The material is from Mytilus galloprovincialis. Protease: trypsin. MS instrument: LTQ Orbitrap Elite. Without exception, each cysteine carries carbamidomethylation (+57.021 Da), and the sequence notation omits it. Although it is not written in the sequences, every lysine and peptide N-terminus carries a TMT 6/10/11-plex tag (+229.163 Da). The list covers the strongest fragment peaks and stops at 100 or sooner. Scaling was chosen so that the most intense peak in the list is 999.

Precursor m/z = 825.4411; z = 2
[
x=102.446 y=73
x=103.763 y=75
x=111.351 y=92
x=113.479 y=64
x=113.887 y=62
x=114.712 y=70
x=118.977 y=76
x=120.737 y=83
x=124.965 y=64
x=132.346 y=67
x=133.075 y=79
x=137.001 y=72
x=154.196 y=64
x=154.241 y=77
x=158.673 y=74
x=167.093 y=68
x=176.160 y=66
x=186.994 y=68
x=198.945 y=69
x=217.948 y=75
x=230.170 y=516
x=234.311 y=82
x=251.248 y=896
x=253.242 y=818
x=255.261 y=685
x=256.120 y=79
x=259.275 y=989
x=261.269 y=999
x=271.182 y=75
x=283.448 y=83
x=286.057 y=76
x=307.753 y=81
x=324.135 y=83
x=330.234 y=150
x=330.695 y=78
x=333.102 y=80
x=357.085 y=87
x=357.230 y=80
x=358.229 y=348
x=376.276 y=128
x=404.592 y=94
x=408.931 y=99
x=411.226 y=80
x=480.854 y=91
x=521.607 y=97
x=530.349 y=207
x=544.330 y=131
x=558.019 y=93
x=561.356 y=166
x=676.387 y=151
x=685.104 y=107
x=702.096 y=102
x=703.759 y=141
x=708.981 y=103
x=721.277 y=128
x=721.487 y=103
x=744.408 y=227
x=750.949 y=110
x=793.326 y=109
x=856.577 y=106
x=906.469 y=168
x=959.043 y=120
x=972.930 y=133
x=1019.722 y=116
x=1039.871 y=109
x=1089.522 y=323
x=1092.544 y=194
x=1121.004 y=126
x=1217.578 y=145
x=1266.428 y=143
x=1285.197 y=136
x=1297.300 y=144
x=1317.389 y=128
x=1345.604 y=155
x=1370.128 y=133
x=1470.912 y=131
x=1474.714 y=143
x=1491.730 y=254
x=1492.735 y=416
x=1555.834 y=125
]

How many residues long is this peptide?
The peptide has 11 residues.

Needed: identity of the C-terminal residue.
Lysine (K).

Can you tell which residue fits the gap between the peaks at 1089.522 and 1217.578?
The residue matching the gap of 128.056 is glutamine (Q), residue mass 128.059.

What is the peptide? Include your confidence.
QSIADETDQGK [0.99]

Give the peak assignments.
* 230.170 = cleaved tag
* 330.234 = a1
* 358.229 = b1
* 376.276 = y1
* 530.349 = a3
* 544.330 = y3-NH3
* 561.356 = y3
* 676.387 = y4
* 744.408 = b5
* 906.469 = y6
* 1089.522 = b8
* 1092.544 = y8
* 1217.578 = b9